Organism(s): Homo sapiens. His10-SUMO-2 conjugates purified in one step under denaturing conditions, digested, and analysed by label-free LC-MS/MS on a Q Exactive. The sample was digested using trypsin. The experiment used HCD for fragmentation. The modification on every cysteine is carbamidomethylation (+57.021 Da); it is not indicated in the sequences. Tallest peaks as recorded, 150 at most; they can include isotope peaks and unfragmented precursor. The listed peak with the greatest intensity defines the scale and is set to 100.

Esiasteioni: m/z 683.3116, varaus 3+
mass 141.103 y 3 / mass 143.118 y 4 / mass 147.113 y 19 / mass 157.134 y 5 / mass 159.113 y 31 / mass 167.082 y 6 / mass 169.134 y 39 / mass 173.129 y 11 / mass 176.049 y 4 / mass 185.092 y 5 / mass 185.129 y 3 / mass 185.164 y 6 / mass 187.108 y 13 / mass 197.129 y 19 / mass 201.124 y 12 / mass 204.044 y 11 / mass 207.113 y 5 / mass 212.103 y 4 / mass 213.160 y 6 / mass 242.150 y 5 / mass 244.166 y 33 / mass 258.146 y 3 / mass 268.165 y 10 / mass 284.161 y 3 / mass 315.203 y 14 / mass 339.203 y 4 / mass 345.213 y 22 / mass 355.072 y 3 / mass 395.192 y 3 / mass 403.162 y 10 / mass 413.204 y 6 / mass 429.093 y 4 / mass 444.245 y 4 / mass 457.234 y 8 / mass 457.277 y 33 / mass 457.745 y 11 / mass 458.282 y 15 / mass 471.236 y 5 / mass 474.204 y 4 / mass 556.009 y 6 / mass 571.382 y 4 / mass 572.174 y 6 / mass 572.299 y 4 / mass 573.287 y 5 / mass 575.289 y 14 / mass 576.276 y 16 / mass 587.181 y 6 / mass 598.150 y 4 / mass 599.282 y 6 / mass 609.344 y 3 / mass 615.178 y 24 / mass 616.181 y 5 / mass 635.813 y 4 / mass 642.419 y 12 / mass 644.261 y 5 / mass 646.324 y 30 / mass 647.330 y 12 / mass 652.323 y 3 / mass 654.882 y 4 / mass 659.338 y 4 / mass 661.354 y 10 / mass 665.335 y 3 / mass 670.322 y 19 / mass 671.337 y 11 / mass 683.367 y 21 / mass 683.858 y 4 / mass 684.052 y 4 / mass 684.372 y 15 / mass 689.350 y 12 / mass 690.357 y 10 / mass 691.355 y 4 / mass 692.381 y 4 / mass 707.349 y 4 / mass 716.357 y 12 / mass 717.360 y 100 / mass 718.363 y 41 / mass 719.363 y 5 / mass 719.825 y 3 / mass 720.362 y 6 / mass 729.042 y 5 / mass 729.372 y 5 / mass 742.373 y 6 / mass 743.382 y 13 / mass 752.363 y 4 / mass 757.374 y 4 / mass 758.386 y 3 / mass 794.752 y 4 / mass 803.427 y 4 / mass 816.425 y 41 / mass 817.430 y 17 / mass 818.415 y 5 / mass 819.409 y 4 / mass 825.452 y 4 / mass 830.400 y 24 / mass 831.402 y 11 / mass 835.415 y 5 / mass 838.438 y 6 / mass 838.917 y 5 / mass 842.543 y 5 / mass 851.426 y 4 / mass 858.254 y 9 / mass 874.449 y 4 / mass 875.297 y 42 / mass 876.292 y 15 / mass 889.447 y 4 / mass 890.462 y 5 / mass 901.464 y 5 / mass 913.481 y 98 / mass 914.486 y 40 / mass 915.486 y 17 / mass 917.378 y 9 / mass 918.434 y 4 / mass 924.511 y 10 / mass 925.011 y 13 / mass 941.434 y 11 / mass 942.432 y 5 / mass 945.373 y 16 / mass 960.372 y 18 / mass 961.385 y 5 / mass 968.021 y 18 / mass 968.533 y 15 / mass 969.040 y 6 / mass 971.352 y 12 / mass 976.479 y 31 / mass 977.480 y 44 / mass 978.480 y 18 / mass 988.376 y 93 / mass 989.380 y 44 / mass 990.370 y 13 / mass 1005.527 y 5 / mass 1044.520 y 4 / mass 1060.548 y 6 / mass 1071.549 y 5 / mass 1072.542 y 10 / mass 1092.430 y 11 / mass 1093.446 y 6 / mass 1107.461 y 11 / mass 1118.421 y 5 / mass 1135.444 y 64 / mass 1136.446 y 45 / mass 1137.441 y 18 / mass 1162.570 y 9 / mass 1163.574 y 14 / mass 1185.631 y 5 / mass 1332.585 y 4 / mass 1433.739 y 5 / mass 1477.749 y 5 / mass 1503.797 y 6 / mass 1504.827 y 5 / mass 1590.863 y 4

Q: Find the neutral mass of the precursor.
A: 2046.913 Da, which is the difference m/z − 1.00728 multiplied by 3.

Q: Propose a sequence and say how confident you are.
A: (carb)-CCNHPYLFPVAAMEAPK
P(correct): 99%
Not ruled out: none in contention

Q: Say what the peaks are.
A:
m/z 717.36: y7
m/z 913.48: y9
m/z 988.38: b7
m/z 1135.44: b8
m/z 1136.45: b8 isotope
m/z 989.38: b7 isotope
m/z 875.30: b6
m/z 718.36: y7 isotope
m/z 816.43: y8
m/z 914.49: y9 isotope
m/z 169.13: internal PV-28
m/z 244.17: y2
m/z 457.28: internal LFPV
m/z 646.32: y6
m/z 615.18: b4
m/z 147.11: y1
m/z 197.13: internal PV
m/z 1137.44: b8 2nd isotope
m/z 817.43: y8 isotope
m/z 915.49: y9 2nd isotope
m/z 458.28: internal LFPV isotope
m/z 315.20: y3
m/z 575.29: y5
m/z 647.33: y6 isotope
m/z 971.35: b7-17
m/z 204.04: b1
m/z 268.17: internal PVA
m/z 403.16: internal AAME
m/z 599.28: internal PVAAME
m/z 587.18: a4
m/z 1060.55: y10
m/z 1118.42: b8-17
m/z 242.15: internal VAA
m/z 719.36: y7 2nd isotope
m/z 616.18: b4 isotope
m/z 1433.74: y13
m/z 176.05: a1
m/z 339.20: internal PVAA
m/z 598.15: b4-17
m/z 444.25: y4

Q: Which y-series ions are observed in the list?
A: y1, y2, y3, y4, y5, y6, y7, y8, y9, y10 and y13.

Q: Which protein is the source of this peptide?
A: Chromodomain-helicase-DNA-binding protein 4 (CHD4, Q14839), residues 1018 to 1034.

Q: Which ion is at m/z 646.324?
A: m/z 646.324 is y6: the last 6 residues (AMEAPK), charge 1+.

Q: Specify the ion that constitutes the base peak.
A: At m/z 717.360 the ion is y7, which denotes the last 7 residues (AAMEAPK), charge 1+.